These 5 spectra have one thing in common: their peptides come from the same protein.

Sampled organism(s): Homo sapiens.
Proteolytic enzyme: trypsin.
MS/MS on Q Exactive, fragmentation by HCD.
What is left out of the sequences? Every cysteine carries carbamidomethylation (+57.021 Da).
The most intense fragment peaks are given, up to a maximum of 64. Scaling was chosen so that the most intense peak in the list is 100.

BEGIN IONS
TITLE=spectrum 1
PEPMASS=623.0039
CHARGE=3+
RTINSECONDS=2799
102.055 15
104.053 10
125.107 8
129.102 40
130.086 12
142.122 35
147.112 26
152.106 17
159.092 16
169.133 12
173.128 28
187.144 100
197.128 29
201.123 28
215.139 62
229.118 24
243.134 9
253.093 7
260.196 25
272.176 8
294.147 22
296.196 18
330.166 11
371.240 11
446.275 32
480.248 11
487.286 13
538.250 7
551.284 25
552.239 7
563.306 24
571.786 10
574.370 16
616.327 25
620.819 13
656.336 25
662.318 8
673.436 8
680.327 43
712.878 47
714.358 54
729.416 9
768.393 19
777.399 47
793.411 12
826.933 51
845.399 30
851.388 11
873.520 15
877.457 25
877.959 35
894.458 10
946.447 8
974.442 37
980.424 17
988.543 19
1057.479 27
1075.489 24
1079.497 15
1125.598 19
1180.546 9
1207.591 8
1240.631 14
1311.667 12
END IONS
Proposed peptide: LTVELADHDAEVKWLK
Est. probability: 99%
Fragment annotation: 147.112: y1, 260.196: y2, 446.275: y3, 574.370: y4, 673.436: y5, 873.520: y7, 988.543: y8, 1125.598: y9, 563.306: y9++, 1240.631: y10, 620.819: y10++, 1311.667: y11, 656.336: y11++, 712.878: y12++, 777.399: y13++, 826.933: y14++, 877.457: y15++, 215.139: b2, 129.102: y1-H2O, 130.086: y1-NH3, 768.393: y13-H2O++, 197.128: b2-H2O, 296.196: b3-H2O, 187.144: a2, 173.128: int TV-CO, 201.123: int TV, 229.118: int VE, 243.134: int EL, 253.093: int DH, 330.166: int TVE, 102.055: E immonium, 159.092: W immonium, 877.959: y15++ isotope
Likely co-fragmented peptide: TIRPMDMETIEASVM[+15.9949]K [z=3] - 294.147: y2, 371.240: b3, 480.248: y4, 551.284: y5, 680.327: y6, 714.358: b6, 793.411: y7, 845.399: b7, 894.458: y8, 974.442: b8, 1075.489: b9

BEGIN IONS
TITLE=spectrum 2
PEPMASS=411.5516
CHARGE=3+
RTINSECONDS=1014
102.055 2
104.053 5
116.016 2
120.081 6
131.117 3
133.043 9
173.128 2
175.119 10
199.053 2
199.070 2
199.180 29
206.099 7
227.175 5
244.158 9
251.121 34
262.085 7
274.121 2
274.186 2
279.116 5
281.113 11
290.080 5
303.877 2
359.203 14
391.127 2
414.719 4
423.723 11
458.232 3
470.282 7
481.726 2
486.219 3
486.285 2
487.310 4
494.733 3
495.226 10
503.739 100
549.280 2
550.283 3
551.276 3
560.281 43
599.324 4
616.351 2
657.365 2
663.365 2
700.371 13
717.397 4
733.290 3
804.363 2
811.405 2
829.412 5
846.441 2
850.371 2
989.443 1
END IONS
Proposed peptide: LLCETEGRVR
Est. probability: 99%
Fragment annotation: 175.119: y1, 274.186: y2, 487.310: y4, 244.158: y4++, 616.351: y5, 717.397: y6, 359.203: y6++, 846.441: y7, 423.723: y7++, 503.739: y8++, 560.281: y9++, 227.175: b2, 470.282: y4-NH3, 599.324: y5-NH3, 700.371: y6-NH3, 829.412: y7-NH3, 414.719: y7-H2O++, 989.443: y8-NH3, 494.733: y8-H2O++, 495.226: y8-NH3++, 551.276: y9-H2O++, 199.180: a2, 262.085: int CE-CO, 274.121: int LC, 290.080: int CE, 391.127: int CET, 102.055: E immonium, 133.043: C(cam) immonium

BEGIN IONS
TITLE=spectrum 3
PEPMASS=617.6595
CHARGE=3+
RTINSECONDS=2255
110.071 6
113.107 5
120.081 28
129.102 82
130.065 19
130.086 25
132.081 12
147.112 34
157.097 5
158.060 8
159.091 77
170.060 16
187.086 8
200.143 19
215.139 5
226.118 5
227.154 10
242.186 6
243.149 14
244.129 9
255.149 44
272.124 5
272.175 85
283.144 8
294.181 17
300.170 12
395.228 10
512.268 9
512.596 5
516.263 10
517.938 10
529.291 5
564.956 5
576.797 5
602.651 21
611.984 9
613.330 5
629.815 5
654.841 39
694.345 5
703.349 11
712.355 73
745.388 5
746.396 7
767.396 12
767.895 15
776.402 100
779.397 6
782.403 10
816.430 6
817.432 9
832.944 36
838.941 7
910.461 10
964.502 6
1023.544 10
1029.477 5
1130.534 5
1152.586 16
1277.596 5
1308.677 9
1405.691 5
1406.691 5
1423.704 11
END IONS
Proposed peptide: WLKDGVELTREETFK
Est. probability: 99%
Fragment annotation: 147.112: y1, 294.181: y2, 395.228: y3, 910.461: y7, 1023.544: y8, 1152.586: y9, 576.797: y9++, 1308.677: y11, 654.841: y11++, 1423.704: y12, 712.355: y12++, 776.402: y13++, 517.938: y13+++, 832.944: y14++, 300.170: b2, 779.397: b13++, 129.102: y1-H2O, 130.086: y1-NH3, 1405.691: y12-H2O, 703.349: y12-H2O++, 767.396: y13-H2O++, 767.895: y13-NH3++, 272.175: a2, 611.984: precursor-NH3+++, 157.097: int GV, 215.139: int LT, 242.186: int LK, 244.129: int KD, 272.124: int DGV, 120.081: F immonium, 159.091: W immonium, 1406.691: y12-H2O isotope

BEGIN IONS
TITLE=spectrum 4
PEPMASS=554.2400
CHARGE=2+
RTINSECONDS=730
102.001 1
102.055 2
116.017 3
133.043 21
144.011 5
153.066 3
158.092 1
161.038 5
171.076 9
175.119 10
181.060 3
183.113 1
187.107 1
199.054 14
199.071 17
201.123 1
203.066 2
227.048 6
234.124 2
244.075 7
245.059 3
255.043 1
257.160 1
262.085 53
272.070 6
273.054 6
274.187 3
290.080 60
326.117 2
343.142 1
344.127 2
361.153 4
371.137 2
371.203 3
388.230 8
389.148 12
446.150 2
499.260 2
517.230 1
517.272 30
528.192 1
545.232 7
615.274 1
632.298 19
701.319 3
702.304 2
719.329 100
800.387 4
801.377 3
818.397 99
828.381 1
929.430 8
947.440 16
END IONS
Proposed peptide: CEVSDENVR
Est. probability: 99%
Fragment annotation: 175.119: y1, 274.187: y2, 388.230: y3, 517.272: y4, 632.298: y5, 719.329: y6, 818.397: y7, 947.440: y8, 290.080: b2, 389.148: b3, 158.092: y1-NH3, 257.160: y2-NH3, 371.203: y3-NH3, 499.260: y4-H2O, 615.274: y5-NH3, 701.319: y6-H2O, 702.304: y6-NH3, 800.387: y7-H2O, 801.377: y7-NH3, 929.430: y8-H2O, 272.070: b2-H2O, 371.137: b3-H2O, 133.043: a1, 262.085: a2, 361.153: a3, 545.232: precursor-H2O++, 187.107: int VS, 203.066: int SD, 446.150: int SDEN, 102.055: E immonium

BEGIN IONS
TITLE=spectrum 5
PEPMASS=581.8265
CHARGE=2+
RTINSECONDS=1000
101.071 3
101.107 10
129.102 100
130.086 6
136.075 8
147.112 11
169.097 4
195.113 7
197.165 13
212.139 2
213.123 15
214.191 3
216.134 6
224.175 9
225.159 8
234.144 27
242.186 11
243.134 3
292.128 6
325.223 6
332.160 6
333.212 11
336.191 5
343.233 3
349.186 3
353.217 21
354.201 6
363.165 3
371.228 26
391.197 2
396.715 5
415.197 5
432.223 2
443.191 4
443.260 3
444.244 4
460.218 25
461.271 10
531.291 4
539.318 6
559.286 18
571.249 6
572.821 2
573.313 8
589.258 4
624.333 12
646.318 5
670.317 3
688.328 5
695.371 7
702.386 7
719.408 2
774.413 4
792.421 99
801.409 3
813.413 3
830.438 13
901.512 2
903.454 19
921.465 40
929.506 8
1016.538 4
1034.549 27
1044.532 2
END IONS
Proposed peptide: KLEPAYQVSK
Est. probability: 99%
Fragment annotation: 147.112: y1, 234.144: y2, 333.212: y3, 461.271: y4, 624.333: y5, 695.371: y6, 792.421: y7, 396.715: y7++, 921.465: y8, 1034.549: y9, 242.186: b2, 371.228: b3, 539.318: b5, 702.386: b6, 830.438: b7, 929.506: b8, 1016.538: b9, 129.102: y1-H2O, 130.086: y1-NH3, 216.134: y2-H2O, 443.260: y4-H2O, 444.244: y4-NH3, 774.413: y7-H2O, 903.454: y8-H2O, 224.175: b2-H2O, 225.159: b2-NH3, 353.217: b3-H2O, 354.201: b3-NH3, 813.413: b7-NH3, 101.107: a1, 214.191: a2, 343.233: a3, 901.512: a8, 572.821: precursor-H2O++, 573.313: precursor-NH3++, 169.097: int PA, 243.134: int LE, 292.128: int YQ, 332.160: int PAY, 363.165: int AYQ, 391.197: int YQV, 460.218: int PAYQ, 559.286: int PAYQV, 646.318: int PAYQVS, 101.071: Q immonium, 136.075: Y immonium

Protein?
Myosin-binding protein C, cardiac-type (MYBPC3, Q14896).

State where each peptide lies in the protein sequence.
KLEPAYQVSK (368-377), LTVELADHDAEVKWLK (383-398), WLKDGVELTREETFK (486-500), CEVSDENVR (566-574), LLCETEGRVR (717-726).

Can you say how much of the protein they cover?
The coverage comes to 60 of 1274 residues, or 5%.